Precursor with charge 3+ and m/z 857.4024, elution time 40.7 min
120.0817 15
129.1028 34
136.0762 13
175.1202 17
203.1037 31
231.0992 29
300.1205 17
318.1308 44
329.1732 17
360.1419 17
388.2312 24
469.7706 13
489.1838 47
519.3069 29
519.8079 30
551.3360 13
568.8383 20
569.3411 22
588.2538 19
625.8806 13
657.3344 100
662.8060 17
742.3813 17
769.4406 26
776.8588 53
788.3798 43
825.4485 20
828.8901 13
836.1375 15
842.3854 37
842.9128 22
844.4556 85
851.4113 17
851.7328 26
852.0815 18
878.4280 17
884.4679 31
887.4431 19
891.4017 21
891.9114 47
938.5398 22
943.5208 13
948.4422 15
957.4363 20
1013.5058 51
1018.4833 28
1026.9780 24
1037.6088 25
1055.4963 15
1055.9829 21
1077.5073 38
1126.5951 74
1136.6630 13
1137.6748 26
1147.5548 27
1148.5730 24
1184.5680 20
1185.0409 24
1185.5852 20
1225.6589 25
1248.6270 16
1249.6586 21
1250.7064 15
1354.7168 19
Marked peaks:
  175.1202 y1 +R
  388.2312 y3 +NV
  657.3344 y6 +PGD
  329.1732 y6^2
  788.3798 y7 +M
  887.4431 y8 +V
  1018.4833 y9 +M
  891.4017 y16^2
  1026.9780 y19^2 +GTI
  1077.5073 y20^2 +T
  1184.5680 y22^2 +DV
  203.1037 b2 +TT
  318.1308 b3 +D
  300.1205 b3-H2O
  851.4113 p-H2O^3
  851.7328 p-NH3^3
Likeliest peptide: TTDVTGTITLPEGVEMVMPGDNVR with a potassium ion in place of a proton (+37.956 Da); the site is not settled
P(correct): 0.40
Lower-ranked matches: another sequence or form (0.60)
Neutral mass: 2569.185 Da

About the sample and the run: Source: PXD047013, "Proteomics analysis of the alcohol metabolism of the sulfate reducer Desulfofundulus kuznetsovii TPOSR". This sample is of Desulfofundulus sp. TPOSR origin. Sample details: strain: TPOSR (DSM 110707); genome: GCF_011393055.1; material: cells; treatment: lactate (20 mM) as electron donor; time: mid-exponential phase. The digestion used trypsin. Mass spectrometer: Orbitrap Exploris 480. Fragmentation method: HCD.